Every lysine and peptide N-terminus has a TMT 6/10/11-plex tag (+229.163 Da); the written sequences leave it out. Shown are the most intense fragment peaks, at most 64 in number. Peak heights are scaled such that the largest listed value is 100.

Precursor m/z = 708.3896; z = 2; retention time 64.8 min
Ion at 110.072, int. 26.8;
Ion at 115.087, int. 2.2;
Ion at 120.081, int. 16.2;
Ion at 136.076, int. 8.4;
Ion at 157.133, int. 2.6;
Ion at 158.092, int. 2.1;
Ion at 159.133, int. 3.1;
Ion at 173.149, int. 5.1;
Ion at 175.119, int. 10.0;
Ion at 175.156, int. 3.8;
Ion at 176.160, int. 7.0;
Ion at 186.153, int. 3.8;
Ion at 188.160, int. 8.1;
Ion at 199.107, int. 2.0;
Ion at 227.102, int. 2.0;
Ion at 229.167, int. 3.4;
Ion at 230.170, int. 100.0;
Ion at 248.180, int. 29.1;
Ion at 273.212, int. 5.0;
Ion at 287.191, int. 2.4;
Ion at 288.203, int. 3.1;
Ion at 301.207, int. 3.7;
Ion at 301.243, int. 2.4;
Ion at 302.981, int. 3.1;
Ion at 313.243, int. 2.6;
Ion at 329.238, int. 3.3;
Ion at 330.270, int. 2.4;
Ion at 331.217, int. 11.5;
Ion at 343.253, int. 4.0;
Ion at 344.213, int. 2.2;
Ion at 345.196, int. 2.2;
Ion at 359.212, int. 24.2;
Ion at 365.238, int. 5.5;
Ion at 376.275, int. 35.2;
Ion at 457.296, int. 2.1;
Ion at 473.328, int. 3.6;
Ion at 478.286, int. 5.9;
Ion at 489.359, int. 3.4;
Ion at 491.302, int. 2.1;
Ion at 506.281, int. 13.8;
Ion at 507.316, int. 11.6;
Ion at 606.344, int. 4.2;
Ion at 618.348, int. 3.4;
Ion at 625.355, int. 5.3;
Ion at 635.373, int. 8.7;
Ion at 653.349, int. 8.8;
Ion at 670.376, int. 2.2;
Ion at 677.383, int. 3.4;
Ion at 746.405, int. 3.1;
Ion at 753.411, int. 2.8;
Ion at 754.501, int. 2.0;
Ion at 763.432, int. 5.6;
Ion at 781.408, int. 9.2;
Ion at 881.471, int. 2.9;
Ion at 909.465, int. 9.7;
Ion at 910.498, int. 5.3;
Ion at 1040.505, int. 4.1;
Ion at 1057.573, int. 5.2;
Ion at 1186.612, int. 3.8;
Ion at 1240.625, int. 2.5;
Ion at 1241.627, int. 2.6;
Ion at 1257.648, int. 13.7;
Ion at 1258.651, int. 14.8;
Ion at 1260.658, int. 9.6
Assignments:
- y1 +K, 376.275
- y2 +M, 507.316
- y3 +Q, 635.373
- y4 +Q, 763.432
- y5 +F, 910.498
- y6 +F, 1057.573
- b1 +E, 359.212
- b2 +F, 506.281
- b3 +F, 653.349
- b4 +Q, 781.408
- b5 +Q, 909.465
- b6 +M, 1040.505
- y3-17, 618.348
- y4-17, 746.405
- a1, 331.217
- a2, 478.286
- a3, 625.355
- a4, 753.411
- a5, 881.471
- imm(F), 120.081
- tag ion, 230.170
Possible peptides:
1. EFFQQMK - very high, 99%
Modifications: only the fixed ones; Monoisotopic mass: 1414.7685 Da; Matched intensity: 56%; Cleavages seen: 6 of 6; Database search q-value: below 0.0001; Protein: Glyoxylate reductase/hydroxypyruvate reductase (GRHPR, A0A3Q2GSF0); Species: Equus caballus; Stretches of unproven order: none

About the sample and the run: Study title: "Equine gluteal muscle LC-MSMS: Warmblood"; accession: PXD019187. Taxonomy: Equus caballus. Sample details: strain: Warmblood; material: gluteus medius muscle; mixed groups: myofibrillar myopathy and control horses in one TMT10 set; extract: RIPA buffer protein extract, tryptic peptides. Proteolysis: trypsin. The mass spectrometer used for acquisition was Q Exactive HF.